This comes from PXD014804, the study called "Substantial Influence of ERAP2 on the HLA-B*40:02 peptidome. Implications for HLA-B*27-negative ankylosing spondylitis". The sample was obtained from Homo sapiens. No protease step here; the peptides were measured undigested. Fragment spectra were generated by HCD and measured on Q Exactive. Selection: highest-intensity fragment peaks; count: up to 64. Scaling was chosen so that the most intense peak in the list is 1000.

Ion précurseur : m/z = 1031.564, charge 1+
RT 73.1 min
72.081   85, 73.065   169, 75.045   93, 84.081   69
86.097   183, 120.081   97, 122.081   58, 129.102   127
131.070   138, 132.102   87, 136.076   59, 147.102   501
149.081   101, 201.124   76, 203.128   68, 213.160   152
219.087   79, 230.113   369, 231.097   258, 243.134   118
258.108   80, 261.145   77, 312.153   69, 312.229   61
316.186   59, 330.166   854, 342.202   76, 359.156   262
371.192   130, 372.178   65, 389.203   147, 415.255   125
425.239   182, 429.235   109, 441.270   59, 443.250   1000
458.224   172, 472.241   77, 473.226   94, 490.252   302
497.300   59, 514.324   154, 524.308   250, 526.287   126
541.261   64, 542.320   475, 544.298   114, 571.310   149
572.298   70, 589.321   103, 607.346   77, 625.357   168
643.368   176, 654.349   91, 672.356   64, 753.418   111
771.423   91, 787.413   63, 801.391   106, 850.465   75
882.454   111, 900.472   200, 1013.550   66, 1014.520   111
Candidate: TEVLVTQEI
Certainty: 0.99
Modified residues: none
Formula: C45H78N10O17
Monoisotopic mass: 1030.5546 Da
Cleavages seen: 7 of 8
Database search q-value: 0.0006
Source protein: EH domain-binding protein 1-like protein 1 (EHBP1L1, Q8N3D4)
Protein positions: 673-681
Precursor neutral mass: 1030.557 Da
Residues the ladder does not order: T1-E2
Matched peaks:
72.081   85 immonium V, 73.065   169 ?, 75.045   93 ?, 84.081   69 ?
86.097   183 immonium L/I, 120.081   97 ?, 122.081   58 ?, 129.102   127 ?
131.070   138 ?, 132.102   87 y1, 136.076   59 ?, 147.102   501 ?
149.081   101 ?, 201.124   76 internal VT, 203.128   68 ?, 213.160   152 internal VL
219.087   79 ?, 230.113   369 internal TQ, 231.097   258 b2, 243.134   118 y2-H2O
258.108   80 internal QE, 261.145   77 y2, 312.153   69 ?, 312.229   61 internal VLV
316.186   59 ?, 330.166   854 b3, 342.202   76 internal EVL, 359.156   262 internal TQE
371.192   130 y3-H2O, 372.178   65 ?, 389.203   147 y3, 415.255   125 a4
425.239   182 b4-H2O, 429.235   109 ?, 441.270   59 internal EVLV, 443.250   1000 b4
458.224   172 internal VTQE, 472.241   77 y4-H2O, 473.226   94 y4-NH3, 490.252   302 y4
497.300   59 ?, 514.324   154 a5, 524.308   250 b5-H2O, 526.287   126 ?
541.261   64 ?, 542.320   475 b5, 544.298   114 ?, 571.310   149 y5-H2O
572.298   70 y5-NH3, 589.321   103 y5, 607.346   77 ?, 625.357   168 b6-H2O
643.368   176 b6, 654.349   91 ?, 672.356   64 ?, 753.418   111 b7-H2O
771.423   91 b7, 787.413   63 ?, 801.391   106 ?, 850.465   75 ?
882.454   111 b8-H2O, 900.472   200 b8, 1013.550   66 p-H2O, 1014.520   111 ?